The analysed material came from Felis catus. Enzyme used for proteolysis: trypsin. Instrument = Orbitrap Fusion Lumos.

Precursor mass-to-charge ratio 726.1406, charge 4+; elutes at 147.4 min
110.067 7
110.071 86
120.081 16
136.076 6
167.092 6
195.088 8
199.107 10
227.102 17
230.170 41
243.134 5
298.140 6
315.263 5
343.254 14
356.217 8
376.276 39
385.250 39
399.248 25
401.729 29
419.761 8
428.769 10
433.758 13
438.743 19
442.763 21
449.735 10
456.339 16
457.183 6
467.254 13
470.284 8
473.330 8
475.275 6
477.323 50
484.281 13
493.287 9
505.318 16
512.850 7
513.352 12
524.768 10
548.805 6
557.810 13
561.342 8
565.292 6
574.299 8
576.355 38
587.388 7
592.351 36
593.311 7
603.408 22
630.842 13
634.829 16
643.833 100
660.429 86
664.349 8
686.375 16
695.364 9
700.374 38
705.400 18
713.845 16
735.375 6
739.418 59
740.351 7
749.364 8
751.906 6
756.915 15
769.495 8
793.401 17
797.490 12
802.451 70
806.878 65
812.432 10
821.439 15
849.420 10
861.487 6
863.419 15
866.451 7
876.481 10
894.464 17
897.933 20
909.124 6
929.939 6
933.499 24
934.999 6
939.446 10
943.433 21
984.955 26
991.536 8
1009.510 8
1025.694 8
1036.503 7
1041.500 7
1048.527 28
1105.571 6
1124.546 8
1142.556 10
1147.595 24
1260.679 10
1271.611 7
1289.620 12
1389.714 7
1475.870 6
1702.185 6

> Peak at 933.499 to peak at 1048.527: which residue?
Delta = 115.028; match: aspartate (D) (residue mass 115.027).

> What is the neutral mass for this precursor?
Result 2900.533 Da; calc: (m/z − 1.00728) × 4.

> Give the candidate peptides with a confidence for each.
(tmt)-LLFGHSTEGDILELVDGHFDTK(tmt) - 99%

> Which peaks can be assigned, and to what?
ion	m/z
b10²⁺	643.833
immonium H	110.071
b4	660.429
y4	739.418
y2	477.323
cleaved tag	230.170
y1	376.276
b11²⁺	700.374
y3	592.351
y7	1048.527
b5²⁺	399.248
y6	933.499
y8	1147.595
b3	603.408
b6²⁺	442.763
y5²⁺	438.743
y14²⁺	894.464
b2	456.339
b10-H2O²⁺	634.829
immonium F	120.081
b12²⁺	756.915
b13²⁺	821.439
b1	343.254
b8²⁺	557.810
b6-H2O²⁺	433.758
y9²⁺	630.842
b7-H2O²⁺	484.281
y6²⁺	467.254
b5	797.490
y5	876.481
b13-H2O²⁺	812.432
y9	1260.679
y7²⁺	524.768
y10²⁺	695.364
b7²⁺	493.287
a5	769.495
y8²⁺	574.299
y16²⁺	1009.510
internal-GH	195.088
internal-ILE	356.217
y10	1389.714
b8-H2O²⁺	548.805
y11²⁺	751.906
internal-GH-CO	167.092
y8-H2O²⁺	565.292
internal-DGHF	457.183
a1	315.263
internal-LE	243.134

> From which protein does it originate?
Enolase-phosphatase E1 (OTUD1, A0ABI7Z127), residues 267 to 288.

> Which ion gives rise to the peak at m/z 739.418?
Ion y4 is the peak at m/z 739.418: the last 4 residues (FDTK), charge 1+.

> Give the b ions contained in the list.
b1, b2, b3, b4, b5, b6, b7, b8, b10, b11, b12 and b13.